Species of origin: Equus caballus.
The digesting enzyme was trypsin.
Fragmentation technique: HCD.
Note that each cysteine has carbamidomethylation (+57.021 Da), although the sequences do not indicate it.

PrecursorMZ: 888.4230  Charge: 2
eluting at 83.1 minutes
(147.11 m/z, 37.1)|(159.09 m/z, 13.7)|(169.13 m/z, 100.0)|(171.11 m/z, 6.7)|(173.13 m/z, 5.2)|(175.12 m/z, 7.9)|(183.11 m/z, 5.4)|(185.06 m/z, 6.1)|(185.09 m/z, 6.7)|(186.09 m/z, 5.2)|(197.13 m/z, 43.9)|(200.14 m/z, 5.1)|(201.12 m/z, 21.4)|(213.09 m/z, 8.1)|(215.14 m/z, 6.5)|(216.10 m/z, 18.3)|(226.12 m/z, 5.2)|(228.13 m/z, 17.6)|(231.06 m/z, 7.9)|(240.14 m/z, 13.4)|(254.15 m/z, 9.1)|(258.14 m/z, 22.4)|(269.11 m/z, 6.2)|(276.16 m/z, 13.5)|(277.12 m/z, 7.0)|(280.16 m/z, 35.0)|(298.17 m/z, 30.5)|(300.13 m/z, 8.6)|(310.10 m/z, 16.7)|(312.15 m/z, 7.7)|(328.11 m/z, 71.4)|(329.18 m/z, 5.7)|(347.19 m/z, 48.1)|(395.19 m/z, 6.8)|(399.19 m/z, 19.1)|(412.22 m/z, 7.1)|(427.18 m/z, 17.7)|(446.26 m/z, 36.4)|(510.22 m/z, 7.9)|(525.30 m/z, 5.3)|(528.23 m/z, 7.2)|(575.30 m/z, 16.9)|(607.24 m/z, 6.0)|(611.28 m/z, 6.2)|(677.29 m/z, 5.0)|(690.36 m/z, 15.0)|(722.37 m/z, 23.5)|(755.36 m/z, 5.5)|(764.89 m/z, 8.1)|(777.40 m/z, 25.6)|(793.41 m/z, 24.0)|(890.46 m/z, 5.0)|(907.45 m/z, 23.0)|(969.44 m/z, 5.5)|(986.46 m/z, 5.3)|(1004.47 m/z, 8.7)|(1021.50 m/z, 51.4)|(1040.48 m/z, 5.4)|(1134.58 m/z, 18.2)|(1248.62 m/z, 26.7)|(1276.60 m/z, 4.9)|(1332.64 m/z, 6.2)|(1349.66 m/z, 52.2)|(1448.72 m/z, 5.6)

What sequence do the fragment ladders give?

The precursor appears at m/z 888.4230 with charge 2+; its neutral mass is 1774.831 Da.

y series | from C-terminus | start H2O + H+ (19.018):
y1 147.11: +128.09 = K
y2 276.16: +129.05 = E
y3 347.19: +71.03 = A
y4 446.26: +99.07 = V
y5 575.30: +129.04 = E
y6 722.37: +147.07 = F
y7 793.41: +71.04 = A
y8 907.45: +114.04 = N
y9 1021.50: +114.05 = N
y10 1134.58: +113.08 = L/I
y11 1248.62: +114.04 = N
y12 1349.66: +101.04 = T
Last y ion to whole peptide (MH+): 426.18 = a gap, left open

With a proton (1.007) as the starting point, the b ladder from the N-terminus reads:
b2 231.06: +230.05 = possibly D + D
b3 328.11: +97.05 = P
b4 427.18: +99.07 = V
b5 528.23: +101.05 = T
b7 755.36: +227.13 = a gap, perhaps A + R, or L/I + N, or Q + V

Sequence with mass gaps: [gap 230.05]PVTNLNNAFEVAEK. Leu and Ile weigh the same, so both are written L.

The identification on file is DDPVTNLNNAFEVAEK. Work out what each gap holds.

The gap of 230.05 is DD, calculated 230.054.
Its calculated mass is 1774.837 Da, and the precursor gives 1774.831.

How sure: almost certain
Explained peaks:
- 147.11: y1
- 276.16: y2
- 347.19: y3
- 446.26: y4
- 575.30: y5
- 722.37: y6
- 793.41: y7
- 907.45: y8
- 1021.50: y9
- 1134.58: y10
- 1248.62: y11
- 1349.66: y12
- 231.06: b2
- 328.11: b3
- 427.18: b4
- 528.23: b5
- 755.36: b7
- 258.14: y2-H2O
- 329.18: y3-H2O
- 1004.47: y9-NH3
- 1332.64: y12-NH3
- 764.89: y14-NH3(2+)
- 310.10: b3-H2O
- 510.22: b5-H2O
- 399.19: a4
- 169.13: int. PV-CO
- 171.11: int. VA
- 173.13: int. VT-CO
- 183.11: int. VT-H2O
- 185.09: int. DP-CO
- 186.09: int. NA
- 197.13: int. PV
- 200.14: int. NL-CO
- 201.12: int. VT
- 213.09: int. DP
- 216.10: int. TN
- 228.13: int. NL
- 277.12: int. FE
- 280.16: int. PVT-H2O
- 298.17: int. PVT
- 300.13: int. NNA
- 312.15: int. DPV
- 412.22: int. PVTN
- 525.30: int. PVTNL